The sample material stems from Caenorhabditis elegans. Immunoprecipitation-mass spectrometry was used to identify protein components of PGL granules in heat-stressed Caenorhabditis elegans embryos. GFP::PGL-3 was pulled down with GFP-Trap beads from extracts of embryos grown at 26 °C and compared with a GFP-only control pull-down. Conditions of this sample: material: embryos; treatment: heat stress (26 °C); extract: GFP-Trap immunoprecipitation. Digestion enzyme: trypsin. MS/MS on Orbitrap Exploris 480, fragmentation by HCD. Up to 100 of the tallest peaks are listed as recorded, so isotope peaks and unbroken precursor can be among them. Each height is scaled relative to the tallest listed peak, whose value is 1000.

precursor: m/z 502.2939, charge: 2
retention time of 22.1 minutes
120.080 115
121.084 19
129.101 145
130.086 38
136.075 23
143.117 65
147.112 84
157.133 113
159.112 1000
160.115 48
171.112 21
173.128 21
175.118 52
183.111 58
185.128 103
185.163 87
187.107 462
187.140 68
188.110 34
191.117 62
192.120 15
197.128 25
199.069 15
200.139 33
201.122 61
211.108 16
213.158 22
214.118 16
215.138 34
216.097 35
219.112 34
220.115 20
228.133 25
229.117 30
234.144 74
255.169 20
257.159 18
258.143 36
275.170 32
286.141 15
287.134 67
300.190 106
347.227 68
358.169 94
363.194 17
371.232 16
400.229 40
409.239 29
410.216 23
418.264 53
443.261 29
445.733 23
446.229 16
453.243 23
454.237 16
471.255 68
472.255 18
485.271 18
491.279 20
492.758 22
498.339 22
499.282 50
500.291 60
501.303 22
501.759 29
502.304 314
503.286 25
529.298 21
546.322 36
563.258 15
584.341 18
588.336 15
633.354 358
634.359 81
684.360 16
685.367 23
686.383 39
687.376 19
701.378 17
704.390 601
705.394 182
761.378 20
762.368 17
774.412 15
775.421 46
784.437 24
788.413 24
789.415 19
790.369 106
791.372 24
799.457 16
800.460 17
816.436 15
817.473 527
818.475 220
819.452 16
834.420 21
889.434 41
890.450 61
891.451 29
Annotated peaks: 147.112 [y1], 234.144 [y2], 347.227 [y3], 418.264 [y4], 546.322 [y5], 633.354 [y6], 704.390 [y7], 817.473 [y8], 409.239 [y8++], 187.107 [b2], 300.190 [b3], 129.101 [y1-H2O], 130.086 [y1-NH3], 529.298 [y5-NH3], 686.383 [y7-H2O], 799.457 [y8-H2O], 159.112 [a2], 157.133 [int(IA-CO)], 173.128 [int(LS-CO)], 183.111 [int(LS-H2O)], 185.128 [int(IA)], 185.163 [int(VI-CO)], 201.122 [int(LS)], 213.158 [int(VI)], 216.097 [int(SQ)], 287.134 [int(ASQ)], 358.169 [int(ASQA)], 160.115 [a2 isotope], 188.110 [b2 isotope], 634.359 [y6 isotope], 705.394 [y7 isotope], 818.475 [y8 isotope]
Candidates, best first:
#1 SVIASQALSK	firm
Molecular formula: C43H78N12O15; Monoisotopic mass: 1002.5710 Da; Bond coverage: 8 of 9; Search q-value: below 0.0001; From protein: Cell death protein 4 (ced-4, P30429); Residues: 166-175; Organism: Caenorhabditis elegans; Observed mass: 1002.573 Da; Order not shown by the fragments: S1-V2